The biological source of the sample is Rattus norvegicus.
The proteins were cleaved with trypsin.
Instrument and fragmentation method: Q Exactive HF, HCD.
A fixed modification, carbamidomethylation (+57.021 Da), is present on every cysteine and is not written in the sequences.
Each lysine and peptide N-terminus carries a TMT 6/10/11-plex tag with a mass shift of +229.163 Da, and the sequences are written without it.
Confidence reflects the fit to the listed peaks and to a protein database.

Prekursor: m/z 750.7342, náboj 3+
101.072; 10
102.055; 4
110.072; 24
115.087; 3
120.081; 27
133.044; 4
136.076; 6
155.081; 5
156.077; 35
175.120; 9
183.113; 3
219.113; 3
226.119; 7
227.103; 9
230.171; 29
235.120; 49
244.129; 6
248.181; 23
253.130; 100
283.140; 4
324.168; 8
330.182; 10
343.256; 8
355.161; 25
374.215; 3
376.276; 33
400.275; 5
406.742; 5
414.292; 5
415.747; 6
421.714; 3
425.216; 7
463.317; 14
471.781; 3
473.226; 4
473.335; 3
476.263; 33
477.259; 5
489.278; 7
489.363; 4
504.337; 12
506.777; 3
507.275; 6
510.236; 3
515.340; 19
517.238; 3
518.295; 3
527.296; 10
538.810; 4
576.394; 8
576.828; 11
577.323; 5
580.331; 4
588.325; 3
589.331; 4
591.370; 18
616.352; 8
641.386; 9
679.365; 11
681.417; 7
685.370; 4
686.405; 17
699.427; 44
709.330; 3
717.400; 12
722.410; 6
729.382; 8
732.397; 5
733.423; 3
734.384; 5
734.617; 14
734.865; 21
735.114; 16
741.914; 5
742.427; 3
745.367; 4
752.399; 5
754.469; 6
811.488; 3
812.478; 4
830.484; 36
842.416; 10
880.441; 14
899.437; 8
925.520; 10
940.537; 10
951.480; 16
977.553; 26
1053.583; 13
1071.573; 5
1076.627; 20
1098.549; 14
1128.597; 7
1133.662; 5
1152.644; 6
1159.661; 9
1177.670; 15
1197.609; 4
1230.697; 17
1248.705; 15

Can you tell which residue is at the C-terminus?
It is lysine (K).

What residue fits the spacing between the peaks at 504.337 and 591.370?
The distance between the peaks is 87.033, which fits the residue mass of serine (S), 87.032.

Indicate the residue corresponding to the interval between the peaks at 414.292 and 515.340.
Subtraction gives 101.048, which matches the residue mass of threonine (T) (101.048).

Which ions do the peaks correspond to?
y1+ +K (376.276), y2+ +Q (504.337), y3+ +S (591.370), y5+ +EC (880.441), y6+ +A (951.480), y7+ +F (1098.549), y8+ +V (1197.609), b2+ +AI (414.292), b3+ +T (515.340), b5+ +PS (699.427), b7+ +PE (925.520), b8+ +Q (1053.583), b9+ +V (1152.644), b5-H2O+ (681.417), internal PEQ (355.161), Imm-Q (101.072), Imm-E (102.055), Imm-F (120.081), Imm-C(cam) (133.044), intact tag (230.171)

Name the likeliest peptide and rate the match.
AITPSPEQVFAECSQK - 98%

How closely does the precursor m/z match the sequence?
The theoretical value, m/z 750.7329, yields a relative error of +1.8 ppm.

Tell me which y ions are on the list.
y1, y2, y3, y5, y6, y7 and y8.

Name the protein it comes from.
Zinc finger ZZ-type and EF-hand domain containing 1 (Zzef1, D3ZG78), residues 2076 to 2091.

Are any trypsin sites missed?
None were missed.